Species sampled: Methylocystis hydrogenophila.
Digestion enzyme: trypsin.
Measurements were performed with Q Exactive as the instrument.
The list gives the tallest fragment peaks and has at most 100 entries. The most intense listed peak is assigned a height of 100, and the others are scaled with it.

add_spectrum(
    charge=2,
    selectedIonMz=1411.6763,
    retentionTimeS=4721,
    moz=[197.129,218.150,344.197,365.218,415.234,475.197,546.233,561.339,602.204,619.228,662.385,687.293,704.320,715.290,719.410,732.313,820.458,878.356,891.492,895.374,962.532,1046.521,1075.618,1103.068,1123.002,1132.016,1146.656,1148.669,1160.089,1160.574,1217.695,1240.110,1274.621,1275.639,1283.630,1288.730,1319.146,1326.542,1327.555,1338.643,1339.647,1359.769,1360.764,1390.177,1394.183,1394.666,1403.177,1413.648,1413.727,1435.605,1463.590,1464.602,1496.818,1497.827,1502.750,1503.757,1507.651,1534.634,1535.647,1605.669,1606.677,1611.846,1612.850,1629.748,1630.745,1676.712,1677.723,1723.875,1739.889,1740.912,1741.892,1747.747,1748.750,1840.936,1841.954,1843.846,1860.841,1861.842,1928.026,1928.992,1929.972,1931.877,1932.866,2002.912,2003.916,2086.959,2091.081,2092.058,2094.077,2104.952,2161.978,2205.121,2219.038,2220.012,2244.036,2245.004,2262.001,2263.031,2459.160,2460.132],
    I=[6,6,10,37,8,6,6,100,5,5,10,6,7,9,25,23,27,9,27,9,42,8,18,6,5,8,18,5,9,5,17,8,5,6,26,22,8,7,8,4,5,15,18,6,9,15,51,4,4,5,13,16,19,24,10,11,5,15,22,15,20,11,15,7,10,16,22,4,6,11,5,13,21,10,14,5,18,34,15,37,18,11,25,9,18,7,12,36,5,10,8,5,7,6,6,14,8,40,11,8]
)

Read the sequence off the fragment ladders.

Precursor neutral mass is 2821.338 Da (m/z 1411.6763, charge state 2+).

In the y series, reading runs from the C-terminus and begins at water plus a proton (19.018):
y2 218.150: +199.132 = a gap that fits A + K (order open)
y3 365.218: +147.068 = F
y5 561.339: +196.121 = a gap that fits P + V (order open)
y6 662.385: +101.046 = T
y7 719.410: +57.025 = G
y8 820.458: +101.048 = T
y9 891.492: +71.034 = A
y10 962.532: +71.040 = A
y11 1075.618: +113.086 = L/I
y12 1146.656: +71.038 = A
y13 1217.695: +71.039 = A
y14 1288.730: +71.035 = A
y15 1359.769: +71.039 = A
y16 1496.818: +137.049 = H
y17 1611.846: +115.028 = D
y18 1739.889: +128.043 = Q
y19 1840.936: +101.047 = T
Step from the final y ion to the whole peptide (MH+): 981.41 = a gap that this step does not resolve

The b ladder begins at 1.007 (a proton) and is read from the N-terminus:
b? 619.228: +618.221 = a gap that this step does not resolve
b? 732.313: +113.085 = L/I
b? 895.374: +163.061 = Y
b? 1326.542: +431.168 = a gap that this step does not resolve
b? 1463.590: +137.048 = H
b? 1534.634: +71.044 = A
b? 1605.669: +71.035 = A
b? 1676.712: +71.043 = A
b? 1747.747: +71.035 = A
b? 1860.841: +113.094 = L/I
b? 1931.877: +71.036 = A
b? 2002.912: +71.035 = A

The complement of y 1840.936 lies 87.04 from b 895.374: S

Putting the steps together: [618.221]LYSTQDHAAAALAATGT[196.121]F[199.132]. This is not a full sequence. Each L may be isoleucine.

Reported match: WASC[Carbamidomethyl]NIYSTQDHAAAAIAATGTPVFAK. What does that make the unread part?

The gap of 618.221 is WASC[Carbamidomethyl]N, calculated 618.222.
The gap of 196.121 is PV, calculated 196.121.
The gap of 199.132 is AK, calculated 199.132.
The whole peptide comes to 2821.349 Da, against 2821.338 measured.

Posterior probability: 0.99
Annotation:
- 197.13: PV internal
- 218.15: y2+
- 344.20: PVF internal
- 365.22: y3+
- 415.23: PVFA internal
- 475.20: SC[Carbamidomethyl]NI internal
- 561.34: y5+
- 602.20: b5-NH3+
- 619.23: b5+
- 662.39: y6+
- 704.32: a6+
- 715.29: b6-NH3+
- 719.41: y7+
- 732.31: b6+
- 820.46: y8+
- 878.36: b7-NH3+
- 891.49: y9+
- 895.37: b7+
- 962.53: y10+
- 1075.62: y11+
- 1123.00: b22-NH3++
- 1146.66: y12+
- 1217.70: y13+
- 1274.62: y25-NH3++
- 1288.73: y14+
- 1326.54: b11+
- 1327.56: b11+ isotope
- 1338.64: b26++
- 1359.77: y15+
- 1360.76: y15+ isotope
- 1403.18: precursor-NH3++
- 1435.61: a12+
- 1463.59: b12+
- 1464.60: b12+ isotope
- 1496.82: y16+
- 1497.83: y16+ isotope
- 1534.63: b13+
- 1535.65: b13+ isotope
- 1605.67: b14+
- 1606.68: b14+ isotope
- 1611.85: y17+
- 1612.85: y17+ isotope
- 1676.71: b15+
- 1677.72: b15+ isotope
- 1739.89: y18+
- 1747.75: b16+
- 1748.75: b16+ isotope
- 1840.94: y19+
- 1841.95: y19+ isotope
- 1860.84: b17+
- 1861.84: b17+ isotope
- 1931.88: b18+
- 2002.91: b19+
- 2003.92: b19+ isotope
- 2086.96: b20-NH3+
- 2091.08: y21+
- 2244.04: b22-H2O+
- 2245.00: b22-NH3+
- 2262.00: b22+